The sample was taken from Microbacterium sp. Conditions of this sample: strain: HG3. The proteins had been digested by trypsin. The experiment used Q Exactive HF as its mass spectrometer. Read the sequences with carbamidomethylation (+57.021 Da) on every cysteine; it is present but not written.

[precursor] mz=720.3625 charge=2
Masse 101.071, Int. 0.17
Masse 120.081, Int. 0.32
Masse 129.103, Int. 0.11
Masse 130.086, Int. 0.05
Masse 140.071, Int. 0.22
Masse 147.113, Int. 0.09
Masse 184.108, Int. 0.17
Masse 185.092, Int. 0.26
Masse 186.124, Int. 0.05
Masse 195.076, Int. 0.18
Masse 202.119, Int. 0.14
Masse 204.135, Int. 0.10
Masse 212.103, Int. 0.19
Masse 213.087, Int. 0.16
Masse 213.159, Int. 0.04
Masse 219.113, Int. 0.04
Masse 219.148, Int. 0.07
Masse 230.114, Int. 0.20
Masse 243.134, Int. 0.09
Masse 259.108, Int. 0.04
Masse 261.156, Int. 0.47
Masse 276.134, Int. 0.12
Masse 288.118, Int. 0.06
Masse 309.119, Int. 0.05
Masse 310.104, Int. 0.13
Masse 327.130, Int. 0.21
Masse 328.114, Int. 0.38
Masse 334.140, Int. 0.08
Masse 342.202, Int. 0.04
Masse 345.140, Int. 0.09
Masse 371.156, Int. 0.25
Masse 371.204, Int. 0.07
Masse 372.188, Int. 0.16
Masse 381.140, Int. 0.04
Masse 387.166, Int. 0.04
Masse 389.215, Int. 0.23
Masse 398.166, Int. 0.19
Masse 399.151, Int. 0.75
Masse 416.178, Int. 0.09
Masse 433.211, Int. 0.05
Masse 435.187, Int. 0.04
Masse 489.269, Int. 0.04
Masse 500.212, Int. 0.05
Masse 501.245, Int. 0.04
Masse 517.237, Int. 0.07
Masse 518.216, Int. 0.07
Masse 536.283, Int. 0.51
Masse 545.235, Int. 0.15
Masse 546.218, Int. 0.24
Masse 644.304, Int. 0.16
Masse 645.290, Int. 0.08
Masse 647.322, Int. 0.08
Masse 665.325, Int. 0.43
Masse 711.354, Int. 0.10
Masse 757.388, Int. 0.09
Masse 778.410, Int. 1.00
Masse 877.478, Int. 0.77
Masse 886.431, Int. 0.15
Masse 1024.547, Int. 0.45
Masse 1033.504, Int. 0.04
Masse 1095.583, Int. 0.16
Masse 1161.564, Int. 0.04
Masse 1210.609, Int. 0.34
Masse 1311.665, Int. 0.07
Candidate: QTDAFVLEFQGGK 99%
PTMs: none
Formula: C65H98N16O21
Calculated monoisotopic mass: 1438.7092 Da
Matched intensity: 85%
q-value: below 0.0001
Neutral mass: 1438.710 Da
Residues whose order the peaks leave open: none
Ion assignments: 147.113 (y1); 204.135 (y2); 261.156 (y3); 389.215 (y4); 536.283 (y5); 665.325 (y6); 778.410 (y7); 877.478 (y8); 1024.547 (y9); 1095.583 (y10); 1210.609 (y11); 1311.665 (y12); 230.114 (b2); 345.140 (b3); 416.178 (b4); 129.103 (y1-H2O); 130.086 (y1-NH3); 186.124 (y2-H2O); 371.204 (y4-H2O); 372.188 (y4-NH3); 212.103 (b2-H2O); 213.087 (b2-NH3); 327.130 (b3-H2O); 328.114 (b3-NH3); 398.166 (b4-H2O); 399.151 (b4-NH3); 545.235 (b5-H2O); 546.218 (b5-NH3); 644.304 (b6-H2O); 645.290 (b6-NH3); 757.388 (b7-H2O); 886.431 (b8-H2O); 1033.504 (b9-H2O); 1161.564 (b10-H2O); 101.071 (a1); 202.119 (a2); 711.354 (prec-H2O++); 213.159 (internal-VL); 219.113 (internal-AF); 243.134 (internal-LE); 276.134 (internal-FQ); 288.118 (internal-TDA); 334.140 (internal-DAF); 342.202 (internal-VLE); 433.211 (internal-DAFV); 435.187 (internal-TDAF); 489.269 (internal-FVLE); 120.081 (imm(F))